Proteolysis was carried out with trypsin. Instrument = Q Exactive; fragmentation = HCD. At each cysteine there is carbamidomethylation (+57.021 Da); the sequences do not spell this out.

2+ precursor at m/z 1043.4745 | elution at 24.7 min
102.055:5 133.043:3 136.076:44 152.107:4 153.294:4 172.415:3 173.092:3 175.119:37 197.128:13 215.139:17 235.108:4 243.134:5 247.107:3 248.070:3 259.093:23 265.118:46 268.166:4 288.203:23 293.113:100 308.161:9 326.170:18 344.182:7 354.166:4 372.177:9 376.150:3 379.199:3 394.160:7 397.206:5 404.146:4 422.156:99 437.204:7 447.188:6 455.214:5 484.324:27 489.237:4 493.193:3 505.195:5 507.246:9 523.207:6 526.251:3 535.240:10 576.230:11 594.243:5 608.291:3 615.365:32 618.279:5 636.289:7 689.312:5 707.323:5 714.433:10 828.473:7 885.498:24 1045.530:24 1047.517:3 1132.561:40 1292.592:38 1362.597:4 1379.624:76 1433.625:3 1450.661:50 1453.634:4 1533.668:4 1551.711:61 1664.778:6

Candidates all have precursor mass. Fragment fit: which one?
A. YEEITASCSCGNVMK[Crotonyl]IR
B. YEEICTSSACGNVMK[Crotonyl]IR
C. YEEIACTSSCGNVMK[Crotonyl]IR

A, YEEITASCSCGNVMK[Crotonyl]IR. The number of matched b and y ions is 19 for A, 13 for B and 14 for C.

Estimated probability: 0.99
Matched peaks: 102.055 is imm E, 133.043 is imm C(cam), 136.076 is imm Y, 173.092 is internal-TA, 175.119 is y1, 197.128 is internal-IT-H2O, 215.139 is internal-IT, 243.134 is internal-EI, 248.070 is internal-SC, 259.093 is internal-EE, 265.118 is a2, 288.203 is y2, 293.113 is b2, 326.170 is internal-EIT-H2O, 344.182 is internal-EIT, 354.166 is internal-EEI-H2O, 372.177 is internal-EEI, 394.160 is a3, 404.146 is b3-H2O, 422.156 is b3, 484.324 is y3, 507.246 is a4, 535.240 is b4, 608.291 is a5, 615.365 is y4, 618.279 is b5-H2O, 636.289 is b5, 689.312 is b6-H2O, 707.323 is b6, 714.433 is y5, 828.473 is y6, 885.498 is y7, 1045.530 is y8, 1132.561 is y9, 1292.592 is y10, 1362.597 is y11-NH3, 1379.624 is y11, 1433.625 is y12-NH3, 1450.661 is y12, 1551.711 is y13, 1664.778 is y14